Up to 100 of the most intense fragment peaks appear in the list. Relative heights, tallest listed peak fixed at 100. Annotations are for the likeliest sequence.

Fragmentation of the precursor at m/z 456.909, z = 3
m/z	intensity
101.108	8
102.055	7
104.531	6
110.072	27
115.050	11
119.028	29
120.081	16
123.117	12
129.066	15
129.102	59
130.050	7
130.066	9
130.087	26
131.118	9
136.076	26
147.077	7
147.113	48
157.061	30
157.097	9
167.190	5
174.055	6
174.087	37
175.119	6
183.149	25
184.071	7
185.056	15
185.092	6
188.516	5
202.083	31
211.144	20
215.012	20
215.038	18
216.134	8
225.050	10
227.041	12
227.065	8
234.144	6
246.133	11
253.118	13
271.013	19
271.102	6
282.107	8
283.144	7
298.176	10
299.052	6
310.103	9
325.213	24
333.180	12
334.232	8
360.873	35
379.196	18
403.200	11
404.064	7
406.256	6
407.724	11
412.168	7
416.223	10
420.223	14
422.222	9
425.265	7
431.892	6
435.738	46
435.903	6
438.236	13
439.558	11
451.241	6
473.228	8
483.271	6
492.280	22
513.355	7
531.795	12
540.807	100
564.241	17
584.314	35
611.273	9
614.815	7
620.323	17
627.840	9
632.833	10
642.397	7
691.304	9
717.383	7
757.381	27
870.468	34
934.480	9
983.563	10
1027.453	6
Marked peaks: y1 +K at 147.11, y5 at 620.32, y6 +H at 757.38, y6++ at 379.20, y7 +L at 870.47, y7++ at 435.74, y8 +I at 983.56, y8++ at 492.28, y9++ +P at 540.81, y9+++ at 360.87, y11++ +SS at 627.84, b2 +NS at 202.08, y1-H2O at 129.10, y1-NH3 at 130.09, y8-H2O++ at 483.27, y9-H2O++ at 531.80, b2-H2O at 184.07, b2-NH3 at 185.06, b3-H2O at 271.10, a2 at 174.09, SP-CO internal at 157.10, PI-CO internal at 183.15, SP internal at 185.09, PI internal at 211.14, SK internal at 216.13, SPI internal at 298.18, imm K at 101.11, imm E at 102.06, imm H at 110.07
Best hit: NSSPILHEESKK - 0.99
Molecular formula: C58H97N17O21; Calculated monoisotopic mass: 1367.7045 Da; Protein match: Exodeoxyribonuclease 1 (EXO1, P39875); Neutral mass: 1367.705 Da; Cleavage: one end was not made by the enzyme

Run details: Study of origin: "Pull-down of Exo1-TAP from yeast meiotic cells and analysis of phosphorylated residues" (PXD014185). Material from Saccharomyces cerevisiae was analysed. Conditions of this sample: strain: VBD2070; material: meiotic cells; genotype: ndt80 deletion, Exo1-TAP, inducible CDC5; treatment: CDC5 induction; time: 8 h 15 min in meiosis (1 h 15 min after CDC5 induction); medium: sporulation medium; extract: Exo1-TAP pull-down, excised gel band. Proteins were digested with trypsin. The fragmentation method was HCD, and the measurements were made on Q Exactive HF-X.